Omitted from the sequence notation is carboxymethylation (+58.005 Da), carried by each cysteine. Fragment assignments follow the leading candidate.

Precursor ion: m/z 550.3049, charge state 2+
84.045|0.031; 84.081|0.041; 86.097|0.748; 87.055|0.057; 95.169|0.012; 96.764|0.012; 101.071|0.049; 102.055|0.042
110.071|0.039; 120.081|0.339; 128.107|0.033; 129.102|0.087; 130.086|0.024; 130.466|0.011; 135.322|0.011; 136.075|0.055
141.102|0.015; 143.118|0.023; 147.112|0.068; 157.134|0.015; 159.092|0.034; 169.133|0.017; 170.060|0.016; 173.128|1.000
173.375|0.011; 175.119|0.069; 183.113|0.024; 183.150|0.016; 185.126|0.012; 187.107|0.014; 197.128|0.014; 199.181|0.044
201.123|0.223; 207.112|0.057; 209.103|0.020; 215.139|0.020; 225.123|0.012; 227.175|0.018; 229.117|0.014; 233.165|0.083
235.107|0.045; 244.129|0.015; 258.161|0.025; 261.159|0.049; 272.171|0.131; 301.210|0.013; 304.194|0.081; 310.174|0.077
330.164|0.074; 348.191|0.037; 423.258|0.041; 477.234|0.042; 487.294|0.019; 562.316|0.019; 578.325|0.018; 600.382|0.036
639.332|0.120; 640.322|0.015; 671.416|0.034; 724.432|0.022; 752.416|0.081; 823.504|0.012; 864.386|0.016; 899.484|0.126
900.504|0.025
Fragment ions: 147.112 [y1], 310.174 [y2], 423.258 [y3], 639.332 [y5], 752.416 [y6], 899.484 [y7], 201.123 [b2], 348.191 [b3], 562.316 [b5], 129.102 [y1-H2O], 130.086 [y1-NH3], 183.113 [b2-H2O], 173.128 [a2], 197.128 [int(LT-H2O)], 215.139 [int(LT)], 229.117 [int(DL)], 233.165 [int(LF-CO)], 261.159 [int(LF)], 330.164 [int(LTD)], 477.234 [int(FLTD)], 84.081 [immonium K-NH3], 86.097 [immonium L/I], 120.081 [immonium F], 136.075 [immonium Y]
Proposed sequence: SLFLTDLYK, 0.99
Modifications: none; Formula: C53H82N10O15; Mass error: -0.8 ppm; Bonds covered: 7 of 8; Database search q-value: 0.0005; Specificity: one end was not made by the enzyme; Stretches of unproven order: S1-L2

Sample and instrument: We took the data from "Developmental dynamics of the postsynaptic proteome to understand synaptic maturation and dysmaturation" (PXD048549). The study's record names Callithrix jacchus and Mus musculus. Sample conditions: health: normal; time: adult; extract: postsynaptic density fraction. Digestion: trypsin. Instrument: Q Exactive HF-X (fragmentation by HCD).